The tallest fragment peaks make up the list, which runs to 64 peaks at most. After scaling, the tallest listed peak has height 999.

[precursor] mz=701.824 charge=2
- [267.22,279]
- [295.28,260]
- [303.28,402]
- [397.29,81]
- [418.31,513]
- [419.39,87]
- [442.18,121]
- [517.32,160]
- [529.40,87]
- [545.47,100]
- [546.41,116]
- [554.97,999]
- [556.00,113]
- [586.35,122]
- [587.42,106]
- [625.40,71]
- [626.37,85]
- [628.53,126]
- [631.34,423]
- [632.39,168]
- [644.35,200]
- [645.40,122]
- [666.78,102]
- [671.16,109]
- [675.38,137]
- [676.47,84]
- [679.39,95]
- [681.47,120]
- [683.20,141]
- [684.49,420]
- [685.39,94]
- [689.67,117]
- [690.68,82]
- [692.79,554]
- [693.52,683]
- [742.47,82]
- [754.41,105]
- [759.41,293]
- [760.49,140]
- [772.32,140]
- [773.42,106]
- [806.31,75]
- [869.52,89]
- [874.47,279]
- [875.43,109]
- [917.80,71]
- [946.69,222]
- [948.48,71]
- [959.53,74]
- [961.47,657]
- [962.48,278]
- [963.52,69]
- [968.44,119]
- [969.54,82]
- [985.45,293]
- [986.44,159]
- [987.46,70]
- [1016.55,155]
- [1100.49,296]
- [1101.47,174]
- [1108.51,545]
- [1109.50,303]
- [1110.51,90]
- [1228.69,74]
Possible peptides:
1. FFFSDQNVDQR (confidence 99%)
Modifications: none; Chemical formula: C63H87N17O20; Monoisotopic mass: 1401.6313 Da; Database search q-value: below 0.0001; Order taken from the database: none
Fragment annotation:
267.22: a2
295.28: b2
303.28: y2
418.31: y3
419.39: y3 M+1
442.18: b3
517.32: y4
529.40: b4
554.97: y9++
626.37: b5-H2O
628.53: y10++
631.34: y5
632.39: y5 M+1
644.35: b5
692.79: precursor-H2O++
754.41: b6-H2O
759.41: y6
760.49: y6 M+1
772.32: b6
874.47: y7
875.43: y7 M+1
961.47: y8
962.48: y8 M+1
968.44: b8-NH3
969.54: b8-NH3 M+1
985.45: b8
986.44: b8 M+1
1100.49: b9
1101.47: b9 M+1
1108.51: y9
1109.50: y9 M+1
1228.69: b10

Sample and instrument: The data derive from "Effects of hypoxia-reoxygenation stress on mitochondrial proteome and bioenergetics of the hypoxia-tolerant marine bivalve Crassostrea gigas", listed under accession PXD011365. The sample comes from Magallana gigas. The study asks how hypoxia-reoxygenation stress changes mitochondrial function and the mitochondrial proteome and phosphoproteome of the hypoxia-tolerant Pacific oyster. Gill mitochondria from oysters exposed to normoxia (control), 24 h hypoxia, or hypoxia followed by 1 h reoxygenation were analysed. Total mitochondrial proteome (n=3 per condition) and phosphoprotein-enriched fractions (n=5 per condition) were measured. The sample: material: gill mitochondria; extract: phosphoprotein-enriched mitochondrial proteins. Enzymatic digestion was performed using trypsin. Fragment m/z values are accurate only to about 0.5.